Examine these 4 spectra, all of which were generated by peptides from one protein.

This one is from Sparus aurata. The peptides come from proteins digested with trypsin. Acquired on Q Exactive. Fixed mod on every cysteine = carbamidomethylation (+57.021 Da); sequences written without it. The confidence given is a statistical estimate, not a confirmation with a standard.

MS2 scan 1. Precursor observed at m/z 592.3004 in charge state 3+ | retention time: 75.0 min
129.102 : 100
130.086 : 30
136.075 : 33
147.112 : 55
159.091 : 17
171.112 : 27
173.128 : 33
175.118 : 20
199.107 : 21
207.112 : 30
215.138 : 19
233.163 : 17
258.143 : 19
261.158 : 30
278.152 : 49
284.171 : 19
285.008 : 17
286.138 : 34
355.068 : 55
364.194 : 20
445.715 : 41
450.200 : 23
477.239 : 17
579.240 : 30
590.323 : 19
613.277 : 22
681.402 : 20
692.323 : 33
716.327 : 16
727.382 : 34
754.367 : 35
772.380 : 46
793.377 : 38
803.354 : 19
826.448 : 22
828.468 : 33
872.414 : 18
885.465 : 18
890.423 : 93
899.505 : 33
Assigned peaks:
mz,ion
147.112,y1
278.152,y2
450.200,y4
579.240,y5
692.323,y6
793.377,y7
890.423,y8
445.715,y8^2
772.380,b8
885.465,b9
129.102,y1-H2O
130.086,y1-NH3
872.414,y8-H2O
754.367,b8-H2O
171.112,int(PT-CO)
199.107,int(PT)
215.138,int(TI)
286.138,int(VDA)
613.277,int(PTIEGD)
Top hit: VKGDVDASLPTIEGDMK
ID confidence: firm, 99%

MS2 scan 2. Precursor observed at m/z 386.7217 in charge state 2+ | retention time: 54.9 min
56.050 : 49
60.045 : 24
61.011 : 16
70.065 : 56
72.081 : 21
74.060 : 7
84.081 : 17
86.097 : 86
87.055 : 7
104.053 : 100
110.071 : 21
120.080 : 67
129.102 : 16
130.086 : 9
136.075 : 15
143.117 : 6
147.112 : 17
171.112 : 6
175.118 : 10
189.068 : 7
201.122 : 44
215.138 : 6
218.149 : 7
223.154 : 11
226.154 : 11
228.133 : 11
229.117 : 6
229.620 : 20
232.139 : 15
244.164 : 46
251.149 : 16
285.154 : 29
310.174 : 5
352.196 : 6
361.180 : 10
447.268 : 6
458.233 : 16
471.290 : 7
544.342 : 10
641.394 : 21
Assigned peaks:
mz,ion
147.112,y1
244.164,y2
471.290,y4
641.394,y6
189.068,b2
129.102,y1-H2O
130.086,y1-NH3
226.154,y2-H2O
143.117,int(GI-CO)
171.112,int(GI)
228.133,int(IN)
285.154,int(GIN)
70.065,immonium P
84.081,immonium K-NH3
86.097,immonium L/I
87.055,immonium N
104.053,immonium M
Top hit: MGINLPK
ID confidence: firm, 99%

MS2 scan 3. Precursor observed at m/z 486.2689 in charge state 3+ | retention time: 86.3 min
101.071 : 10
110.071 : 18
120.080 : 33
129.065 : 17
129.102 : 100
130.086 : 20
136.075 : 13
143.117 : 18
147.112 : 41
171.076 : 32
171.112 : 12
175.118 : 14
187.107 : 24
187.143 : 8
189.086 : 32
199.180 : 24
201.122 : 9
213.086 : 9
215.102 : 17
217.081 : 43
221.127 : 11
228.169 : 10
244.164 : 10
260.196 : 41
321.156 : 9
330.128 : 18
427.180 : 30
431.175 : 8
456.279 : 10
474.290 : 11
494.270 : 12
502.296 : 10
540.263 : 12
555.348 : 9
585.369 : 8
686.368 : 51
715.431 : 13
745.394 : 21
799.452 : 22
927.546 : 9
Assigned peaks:
mz,ion
147.112,y1
260.196,y2
474.290,y4
686.368,y6
799.452,y7
927.546,y8
217.081,b2
431.175,b4
129.102,y1-H2O
130.086,y1-NH3
456.279,y4-H2O
321.156,b6-NH3^2
189.086,a2
330.128,int(DVD)
427.180,int(PDVD)
540.263,int(PDVDI)
Top hit: TDVDVKLPDVDIK
ID confidence: firm, 99%

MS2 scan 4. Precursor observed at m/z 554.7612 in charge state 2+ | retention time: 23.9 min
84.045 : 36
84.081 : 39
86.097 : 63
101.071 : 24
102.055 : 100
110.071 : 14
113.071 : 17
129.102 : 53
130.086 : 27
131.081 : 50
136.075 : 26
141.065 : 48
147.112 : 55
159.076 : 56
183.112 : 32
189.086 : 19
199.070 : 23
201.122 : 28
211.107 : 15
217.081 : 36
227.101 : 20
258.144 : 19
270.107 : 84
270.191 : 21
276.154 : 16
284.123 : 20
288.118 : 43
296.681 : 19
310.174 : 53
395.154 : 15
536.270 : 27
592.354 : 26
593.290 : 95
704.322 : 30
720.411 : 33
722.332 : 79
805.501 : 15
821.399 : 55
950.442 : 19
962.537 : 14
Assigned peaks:
mz,ion
147.112,y1
310.174,y2
536.270,y4
593.290,y5
722.332,y6
821.399,y7
950.442,y8
159.076,b2
288.118,b3
129.102,y1-H2O
130.086,y1-NH3
704.322,y6-H2O
141.065,b2-H2O
270.107,b3-H2O
131.081,a2
189.086,int(SE-CO)
199.070,int(SE-H2O)
217.081,int(SE)
227.101,int(PE)
284.123,int(EGP)
84.045,immonium E-H2O
84.081,immonium K-NH3
102.055,immonium E
136.075,immonium Y
Top hit: ASEVEGPEYK
ID confidence: firm, 99%

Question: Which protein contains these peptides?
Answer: AHNAK nucleoprotein (AHNAK, A0A671VWS5).